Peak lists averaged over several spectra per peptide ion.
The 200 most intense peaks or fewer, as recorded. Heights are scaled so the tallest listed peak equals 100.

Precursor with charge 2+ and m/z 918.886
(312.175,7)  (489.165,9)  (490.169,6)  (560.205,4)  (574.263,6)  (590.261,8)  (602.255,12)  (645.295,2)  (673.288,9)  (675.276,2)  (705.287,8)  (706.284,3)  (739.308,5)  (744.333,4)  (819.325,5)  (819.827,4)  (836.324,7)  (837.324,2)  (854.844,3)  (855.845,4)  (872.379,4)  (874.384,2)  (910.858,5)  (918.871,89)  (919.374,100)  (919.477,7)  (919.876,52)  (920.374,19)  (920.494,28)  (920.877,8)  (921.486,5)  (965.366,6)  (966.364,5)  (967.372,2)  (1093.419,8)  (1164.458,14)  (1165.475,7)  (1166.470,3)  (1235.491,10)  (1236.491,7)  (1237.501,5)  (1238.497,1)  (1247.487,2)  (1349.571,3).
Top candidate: GAAC[Carbamidomethyl]EIAAQEMDYDHR (very strong)
Modified residues: carbamidomethylation on C4
Peak annotations:
| m/z | ion |
|---|---|
| 312.18 | y2 |
| 489.17 | b5 |
| 490.17 | b5 M+1 |
| 574.26 | a6 |
| 590.26 | y4 |
| 602.26 | b6 |
| 645.30 | a7 |
| 673.29 | b7 |
| 705.29 | y5 |
| 706.28 | y5 M+1 |
| 739.31 | y12(2+) |
| 744.33 | b8 |
| 819.33 | y13(2+) |
| 819.83 | y13(2+) M+1 |
| 836.32 | y6 |
| 837.32 | y6 M+1 |
| 854.84 | y14(2+) |
| 872.38 | b9 |
| 918.87 | parent(2+) |
| 919.37 | parent(2+) M+1 |
| 919.88 | parent(2+) M+2 |
| 920.37 | parent(2+) M+3 |
| 965.37 | y7 |
| 966.36 | y7 M+1 |
| 967.37 | y7 M+2 |
| 1093.42 | y8 |
| 1164.46 | y9 |
| 1165.48 | y9 M+1 |
| 1166.47 | y9 M+2 |
| 1235.49 | y10 |
| 1236.49 | y10 M+1 |
| 1237.50 | y10 M+2 |
| 1238.50 | y10 M+3 |
| 1247.49 | b12 |

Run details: The sample derives from Zea mays. Fragmentation = CID.